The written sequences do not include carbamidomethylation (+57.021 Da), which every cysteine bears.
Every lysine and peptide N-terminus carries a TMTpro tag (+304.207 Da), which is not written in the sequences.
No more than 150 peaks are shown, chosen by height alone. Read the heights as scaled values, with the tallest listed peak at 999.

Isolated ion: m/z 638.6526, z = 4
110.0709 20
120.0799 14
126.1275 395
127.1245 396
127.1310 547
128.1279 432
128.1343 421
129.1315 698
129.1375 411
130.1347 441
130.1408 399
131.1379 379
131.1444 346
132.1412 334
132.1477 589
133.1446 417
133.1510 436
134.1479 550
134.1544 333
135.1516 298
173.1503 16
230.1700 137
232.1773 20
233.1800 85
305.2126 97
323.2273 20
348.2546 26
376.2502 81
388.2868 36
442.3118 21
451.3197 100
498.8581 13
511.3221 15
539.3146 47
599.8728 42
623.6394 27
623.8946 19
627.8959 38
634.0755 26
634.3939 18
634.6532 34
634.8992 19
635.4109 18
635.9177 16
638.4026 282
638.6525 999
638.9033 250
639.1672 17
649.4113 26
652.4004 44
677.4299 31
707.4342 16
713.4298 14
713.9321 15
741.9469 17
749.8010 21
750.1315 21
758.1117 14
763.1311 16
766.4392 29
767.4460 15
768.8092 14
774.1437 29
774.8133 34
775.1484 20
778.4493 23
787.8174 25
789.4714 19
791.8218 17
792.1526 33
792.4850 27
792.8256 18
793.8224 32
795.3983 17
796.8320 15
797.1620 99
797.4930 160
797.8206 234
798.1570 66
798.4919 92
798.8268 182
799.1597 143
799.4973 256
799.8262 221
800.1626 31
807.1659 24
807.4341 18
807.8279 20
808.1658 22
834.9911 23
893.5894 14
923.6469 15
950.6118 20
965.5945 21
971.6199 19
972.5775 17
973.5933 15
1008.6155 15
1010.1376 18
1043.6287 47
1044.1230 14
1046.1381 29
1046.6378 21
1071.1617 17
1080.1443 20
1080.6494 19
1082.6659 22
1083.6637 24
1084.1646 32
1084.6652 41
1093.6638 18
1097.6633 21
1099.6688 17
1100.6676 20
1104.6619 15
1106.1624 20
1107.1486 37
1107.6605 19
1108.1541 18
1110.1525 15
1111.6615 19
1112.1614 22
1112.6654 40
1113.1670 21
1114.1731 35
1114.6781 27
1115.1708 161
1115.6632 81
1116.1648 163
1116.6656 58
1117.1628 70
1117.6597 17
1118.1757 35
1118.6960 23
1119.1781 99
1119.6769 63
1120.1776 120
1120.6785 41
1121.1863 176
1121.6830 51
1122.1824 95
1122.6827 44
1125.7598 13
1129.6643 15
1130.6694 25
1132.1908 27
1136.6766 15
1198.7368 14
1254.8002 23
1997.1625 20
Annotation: y1 at 451.32 | y2++ at 442.31 | y3++ at 498.86 | y4 at 1125.76 | y5 at 1254.80 | y5++ at 627.90 | y6++ at 677.43 | y7++ at 893.59 | y8++ at 950.61 | y8+++ at 634.08 | b1 at 376.25 | b2 at 539.31 | b3 at 652.40 | b4 at 766.44 | b5 at 1198.74 | b5++ at 599.87 | b6++ at 649.41 | b7++ at 713.93 | b8++ at 778.45 | b9++ at 834.99 | a1 at 348.25 | a2 at 511.32 | precursor-NH3++++ at 634.39 | precursor++++ at 638.65 | whole tag at 305.21 | reporter ion at 126.13 | reporter ion at 127.12 | reporter ion at 127.13 | reporter ion at 128.13 | reporter ion at 128.13 | reporter ion at 129.13 | reporter ion at 129.14 | reporter ion at 130.13 | reporter ion at 130.14 | reporter ion at 131.14 | reporter ion at 131.14 | reporter ion at 132.14 | reporter ion at 132.15 | reporter ion at 133.14 | reporter ion at 133.15 | reporter ion at 134.15 | reporter ion at 134.15 | reporter ion at 135.15 | precursor++++ 13C at 638.90 | b4 13C at 767.45
Match: AYINKVEELKK (confidence 99%)
Modifications: only the fixed ones | Monoisotopic mass: 2550.5891 Da | Precursor error: -3.1 ppm | Matched intensity: 67%

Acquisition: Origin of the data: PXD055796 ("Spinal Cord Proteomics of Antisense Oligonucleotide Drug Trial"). The biological source of the sample is Homo sapiens. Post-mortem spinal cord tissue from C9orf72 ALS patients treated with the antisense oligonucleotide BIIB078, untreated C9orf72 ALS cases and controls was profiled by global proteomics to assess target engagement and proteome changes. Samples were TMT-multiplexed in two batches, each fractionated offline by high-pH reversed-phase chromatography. Recorded for this sample: run type: fraction series; material: spinal cord tissue; extract: high-pH reversed-phase peptide fraction; fraction: 28. Proteolytic enzyme: trypsin. The peptide ions were fragmented by HCD; the mass spectrometer was Orbitrap Astral.